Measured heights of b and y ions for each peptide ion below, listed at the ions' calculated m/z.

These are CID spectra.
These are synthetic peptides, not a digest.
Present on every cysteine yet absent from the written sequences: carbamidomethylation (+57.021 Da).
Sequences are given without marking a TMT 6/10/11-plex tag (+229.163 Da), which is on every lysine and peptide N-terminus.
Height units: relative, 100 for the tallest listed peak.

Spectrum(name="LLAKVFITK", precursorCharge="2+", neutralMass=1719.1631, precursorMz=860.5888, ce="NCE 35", mz_array=[343.254, 376.276, 442.820, 456.338, 477.323, 492.355, 527.375, 565.889, 590.407, 597.405, 622.431, 632.923, 672.955, 689.465, 737.476, 836.544, 884.633, 983.702, 1130.770, 1193.802, 1243.854, 1264.839, 1344.902, 1377.923], intensity_array=[47, 28, 2, 100, 35, 5, 13, 13, 22, 12, 14, 17, 8, 44, 59, 37, 43, 43, 34, 23, 29, 27, 16, 23], annotation=["b1", "y1", "b4^2+", "b2", "y2", "b5^2+", "b3", "b6^2+", "y3", "y6^2+", "b7^2+", "y7^2+", "b8^2+", "y8^2+", "y4", "y5", "b4", "b5", "b6", "y6", "b7", "y7", "b8", "y8"])

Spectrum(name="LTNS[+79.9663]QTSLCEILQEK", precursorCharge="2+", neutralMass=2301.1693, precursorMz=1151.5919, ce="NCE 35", mz_array=[343.254, 376.276, 444.302, 505.318, 558.345, 574.813, 631.355, 633.377, 725.343, 746.461, 789.424, 853.402, 859.545, 872.923, 954.450, 980.468, 988.588, 1041.482, 1154.566, 1261.702, 1314.596, 1348.734, 1443.639, 1449.782, 1556.723, 1577.841, 1669.807, 1744.839, 1797.865, 1858.882, 1926.908, 1959.930], intensity_array=[8, 100, 13, 30, 30, 15, 9, 43, 11, 79, 15, 21, 57, 26, 28, 32, 53, 66, 9, 26, 21, 60, 13, 42, 34, 42, 15, 15, 11, 6, 21, 6], annotation=["b1", "y1", "b2", "y2", "b3", "y7^2+", "y8^2+", "y3", "b4", "y4", "y11^2+", "b5", "y5", "y12^2+", "b6", "y14^2+", "y6", "b7", "b8", "y8", "b9", "y9", "b10", "y10", "b11", "y11", "b12", "y12", "b13", "y13", "b14", "y14"])

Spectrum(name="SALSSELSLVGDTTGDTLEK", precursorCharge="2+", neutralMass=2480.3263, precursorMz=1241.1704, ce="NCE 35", mz_array=[376.276, 388.239, 501.323, 505.318, 588.355, 618.402, 675.387, 719.450, 804.430, 834.477, 891.498, 917.514, 992.546, 1004.546, 1083.073, 1093.594, 1117.630, 1208.621, 1216.699, 1265.642, 1273.720, 1364.711, 1388.747, 1477.795, 1489.795, 1564.827, 1590.842, 1647.864, 1677.911, 1762.891, 1806.953, 1863.938, 1893.985, 1977.023, 1981.017], intensity_array=[13, 7, 14, 12, 15, 8, 13, 74, 48, 6, 18, 38, 15, 42, 1, 100, 40, 15, 72, 74, 10, 42, 68, 17, 4, 30, 4, 2, 18, 34, 5, 3, 8, 4, 9], annotation=["y1", "b2", "b3", "y2", "b4", "y3", "b5", "y4", "b6", "y5", "y6", "b7", "y7", "b8", "y19^2+", "y8", "b9", "y9", "b10", "y10", "b11", "y11", "b12", "y12", "b13", "y13", "b14", "b15", "y14", "b16", "y15", "b17", "y16", "b18", "y17"])

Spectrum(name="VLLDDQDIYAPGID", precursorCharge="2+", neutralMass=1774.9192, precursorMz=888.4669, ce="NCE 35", mz_array=[401.203, 472.240, 635.304, 670.434, 748.388, 1028.546, 1141.630, 1304.694, 1375.731, 1529.805], intensity_array=[54, 13, 9, 4, 1, 1, 17, 26, 100, 1], annotation=["y4", "y5", "y6", "b4", "y7", "b7", "b8", "b9", "b10", "b12"])